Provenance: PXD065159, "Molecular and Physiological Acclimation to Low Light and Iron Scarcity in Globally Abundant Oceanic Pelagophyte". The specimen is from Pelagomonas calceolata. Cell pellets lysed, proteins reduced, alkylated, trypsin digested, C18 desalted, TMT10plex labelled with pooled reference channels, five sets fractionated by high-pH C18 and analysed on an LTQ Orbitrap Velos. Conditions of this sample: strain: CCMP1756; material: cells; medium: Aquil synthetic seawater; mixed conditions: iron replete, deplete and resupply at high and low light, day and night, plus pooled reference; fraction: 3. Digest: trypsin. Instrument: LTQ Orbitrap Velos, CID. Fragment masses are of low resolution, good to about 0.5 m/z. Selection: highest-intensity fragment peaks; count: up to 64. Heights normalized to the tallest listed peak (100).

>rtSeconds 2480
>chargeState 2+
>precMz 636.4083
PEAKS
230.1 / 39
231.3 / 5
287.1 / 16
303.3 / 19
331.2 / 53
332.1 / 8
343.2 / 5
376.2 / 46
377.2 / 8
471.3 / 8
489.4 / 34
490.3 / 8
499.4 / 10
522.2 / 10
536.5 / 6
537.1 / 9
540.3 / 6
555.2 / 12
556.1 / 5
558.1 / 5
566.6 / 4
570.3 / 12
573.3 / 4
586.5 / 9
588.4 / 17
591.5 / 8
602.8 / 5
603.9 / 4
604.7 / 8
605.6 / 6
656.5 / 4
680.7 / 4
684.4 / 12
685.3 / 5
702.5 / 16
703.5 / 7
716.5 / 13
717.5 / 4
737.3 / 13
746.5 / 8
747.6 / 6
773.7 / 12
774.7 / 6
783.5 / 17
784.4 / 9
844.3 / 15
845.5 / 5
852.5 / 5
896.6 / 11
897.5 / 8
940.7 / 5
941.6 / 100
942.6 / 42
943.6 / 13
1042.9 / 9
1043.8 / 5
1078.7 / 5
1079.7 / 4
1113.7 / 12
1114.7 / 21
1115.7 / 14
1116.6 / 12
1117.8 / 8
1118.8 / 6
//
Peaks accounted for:
y7: 941.6
b1: 331.2
y1: 376.2
y7 13C: 942.6
y2: 489.4
a1: 303.3
b6: 783.5
y3: 588.4
y4: 702.5
b5: 684.4
b4: 570.3
b7: 896.6
b3: 499.4
b6 13C: 784.4
y2 13C: 490.3
b7 13C: 897.5
y1 13C: 377.2
y4 13C: 703.5
b5 13C: 685.3
Match: (+229.16)-TPAANVIK(+229.16), 0.99
Mods: a TMT 6/10/11-plex tag on the N-terminus and a TMT 6/10/11-plex tag on K8
Formula: C52[13C]8H104N12[15N]2O15
Calculated monoisotopic mass: 1270.8015 Da
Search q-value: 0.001
Measured neutral mass: 1270.802 Da
Order taken from the database: P2-A3